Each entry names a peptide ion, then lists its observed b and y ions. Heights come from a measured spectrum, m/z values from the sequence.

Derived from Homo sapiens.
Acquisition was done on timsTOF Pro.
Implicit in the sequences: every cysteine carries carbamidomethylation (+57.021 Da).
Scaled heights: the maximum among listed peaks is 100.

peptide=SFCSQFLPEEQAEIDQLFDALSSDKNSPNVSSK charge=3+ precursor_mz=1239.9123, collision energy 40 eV
234.145|37 [y2],
395.138|62 [b3],
482.170|100 [b4],
610.229|65 [b5],
757.297|37 [b6],
774.879|63 [y15^2],
870.381|86 [b7],
1075.538|82 [y10],
1083.040|60 [y20^2],
1162.570|97 [y11],
1424.678|17 [y26^2],
1481.220|15 [y27^2]

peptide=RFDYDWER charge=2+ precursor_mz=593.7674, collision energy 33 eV
304.177|32 [b2],
419.204|14 [b3],
490.241|55 [y3],
582.267|6 [b4],
605.268|28 [y4],
697.294|100 [b5],
768.331|23 [y5],
883.358|11 [y6],
883.373|18 [b6],
1012.416|6 [b7],
1030.427|19 [y7]

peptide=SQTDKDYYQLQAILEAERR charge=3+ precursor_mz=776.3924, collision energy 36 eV
216.098|50 [b2],
266.154|23 [y4^2],
317.146|40 [b3],
432.173|55 [b4],
479.277|85 [y8^2],
501.214|65 [b8^2],
543.307|89 [y9^2],
599.849|53 [y10^2],
621.786|52 [b10^2],
660.342|25 [y5],
663.878|65 [y11^2],
675.294|25 [b6],
721.333|37 [b12^2],
745.410|100 [y12^2],
773.426|35 [y6],
777.875|35 [b13^2],
826.941|38 [y13^2],
834.417|55 [b14^2],
838.358|48 [b7],
884.455|73 [y14^2],
886.510|44 [y7],
948.502|47 [y15^2],
957.548|57 [y8],
1006.016|81 [y16^2],
1056.540|68 [y17^2],
1077.029|45 [b18^2],
1085.606|10 [y9]

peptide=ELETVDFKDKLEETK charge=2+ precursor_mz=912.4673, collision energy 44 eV
243.134|100 [b2],
248.160|51 [y2],
372.177|58 [b3],
377.203|46 [y3],
473.224|72 [b4],
506.246|82 [y4],
572.293|94 [b5],
619.330|32 [y5],
687.320|38 [b6],
747.425|73 [y6],
834.388|28 [b7],
862.452|53 [y7],
962.483|15 [b8],
990.547|50 [y8],
1077.510|18 [b9],
1137.615|19 [y9],
1205.605|45 [b10],
1252.642|48 [y10],
1318.689|38 [b11],
1351.710|18 [y11],
1447.731|16 [b12],
1452.758|8 [y12],
1581.801|27 [y13]

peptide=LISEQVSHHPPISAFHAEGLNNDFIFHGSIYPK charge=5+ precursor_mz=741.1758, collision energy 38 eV
244.166|100 [y2],
314.207|22 [b3],
401.216|23 [y7^2],
407.229|29 [y3],
474.751|23 [y8^2],
516.267|25 [b9^2],
571.309|9 [b5],
607.345|21 [y5],
662.340|35 [y11^2],
664.366|16 [y6],
719.362|33 [y12^2],
748.896|5 [b14^2],
757.409|19 [b7],
801.425|21 [y7],
832.925|21 [y14^2],
926.479|10 [b17^2],
948.494|18 [y8],
1030.005|24 [y18^2],
1031.527|41 [b9],
1061.578|17 [y9],
1182.574|14 [y21^2],
1225.632|26 [b11],
1247.609|21 [b23^2],
1321.143|13 [b24^2],
1323.673|10 [y11]

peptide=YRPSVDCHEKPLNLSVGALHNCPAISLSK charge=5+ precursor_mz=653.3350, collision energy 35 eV
234.145|36 [y2],
320.172|67 [b2],
434.261|41 [y4],
508.224|53 [b8^2],
547.345|23 [y5],
563.787|23 [y10^2],
572.746|94 [b9^2],
620.329|90 [y11^2],
636.793|61 [b10^2],
684.359|41 [y13^2],
685.320|46 [b11^2],
715.435|12 [y7],
718.352|100 [b6],
741.862|40 [b12^2],
777.409|60 [y15^2],
855.425|46 [b14^2],
875.466|47 [y8]

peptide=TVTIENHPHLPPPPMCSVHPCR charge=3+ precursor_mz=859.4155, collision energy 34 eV
302.171|39 [b3],
432.202|30 [y3],
515.259|18 [b9^2],
544.298|7 [b5],
569.261|28 [y4],
571.801|58 [b10^2],
620.328|27 [b11^2],
620.773|87 [y10^2],
668.330|7 [y5],
668.854|28 [b12^2],
669.299|53 [y11^2],
717.380|26 [b13^2],
717.826|100 [y12^2],
774.368|67 [y13^2],
795.400|33 [b7],
842.897|32 [y14^2],
891.423|17 [y15^2],
915.392|32 [y7],
954.958|46 [b17^2],
1016.974|35 [y17^2],
1029.511|20 [b9],
1073.022|29 [b19^2],
1142.595|24 [b10],
1143.486|24 [y9],
1188.562|25 [y20^2],
1240.538|14 [y10]

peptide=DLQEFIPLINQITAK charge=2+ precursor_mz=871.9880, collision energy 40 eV
229.118|20 [b2],
319.198|12 [y3],
357.177|22 [b3],
432.282|21 [y4],
486.219|62 [b4],
560.340|16 [y5],
633.288|100 [b5],
674.383|25 [y6],
746.372|46 [b6],
787.467|15 [y7],
843.425|4 [b7],
900.551|4 [y8],
956.509|3 [b8],
997.604|54 [y9],
1069.593|9 [b9],
1110.688|18 [y10],
1257.757|4 [y11],
1386.799|4 [y12]